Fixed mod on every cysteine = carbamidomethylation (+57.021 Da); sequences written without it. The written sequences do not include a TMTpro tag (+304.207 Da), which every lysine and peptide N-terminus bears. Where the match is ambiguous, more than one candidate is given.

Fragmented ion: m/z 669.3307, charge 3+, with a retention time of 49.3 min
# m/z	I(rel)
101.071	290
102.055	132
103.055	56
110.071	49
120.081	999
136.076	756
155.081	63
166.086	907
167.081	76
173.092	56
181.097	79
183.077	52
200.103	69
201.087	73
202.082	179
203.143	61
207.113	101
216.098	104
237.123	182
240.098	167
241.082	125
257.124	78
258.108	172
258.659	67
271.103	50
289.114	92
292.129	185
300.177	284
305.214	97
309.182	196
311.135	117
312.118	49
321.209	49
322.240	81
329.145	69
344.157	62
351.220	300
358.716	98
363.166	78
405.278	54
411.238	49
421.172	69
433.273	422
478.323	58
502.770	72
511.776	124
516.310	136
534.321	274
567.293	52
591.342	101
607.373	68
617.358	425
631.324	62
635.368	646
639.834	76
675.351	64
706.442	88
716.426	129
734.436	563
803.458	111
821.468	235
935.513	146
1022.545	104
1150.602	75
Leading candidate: QTTVSNSQQAYQEAF - secure
Modified residues: only the fixed ones | Calculated monoisotopic mass: 2004.9713 Da | Mass error: -0.5 ppm | Explained intensity: 78% | Protein: 14-3-3 protein beta/alpha (YWHAB, P31946) | Species: Homo sapiens | Precursor neutral mass: 2004.970 Da | Peptide ends: one end was not made by the enzyme | Residues whose order the peaks leave open: Q9-E13
Explained peaks: 120.081 [imm. F], 166.086 [y1], 136.076 [imm. Y], 635.368 [b3], 734.436 [b4], 617.358 [b3-H2O], 433.273 [b1], 101.071 [imm. Q], 534.321 [b2], 821.468 [b5], 292.129 [internal YQ], 237.123 [y2], 202.082 [internal SN], 258.108 [internal QE], 240.098 [internal QE-H2O], 935.513 [b6], 516.310 [b2-H2O], 102.055 [imm. E], 716.426 [b4-H2O], 311.135 [internal QEA-H2O], 803.458 [b5-H2O], 1022.545 [b7], 216.098 [internal SQ], 305.214 [whole tag], 289.114 [internal SNS], 706.442 [a4], 257.124 [internal QQ], 363.166 [internal QAY], 1150.602 [b8], 201.087 [internal EA], 329.145 [internal QEA], 200.103 [internal QA], 421.172 [internal YQE], 607.373 [a3], 344.157 [internal SQQ], 173.092 [internal EA-CO], 405.278 [a1], 183.077 [internal EA-H2O], 271.103 [internal SNS-H2O]

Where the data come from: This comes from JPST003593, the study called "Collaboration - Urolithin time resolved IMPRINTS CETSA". Species of origin: Homo sapiens. Sample details: strain: HEK293; material: cells; fraction: 2. Protease: trypsin. Fragmentation by HCD; spectra measured on Q Exactive.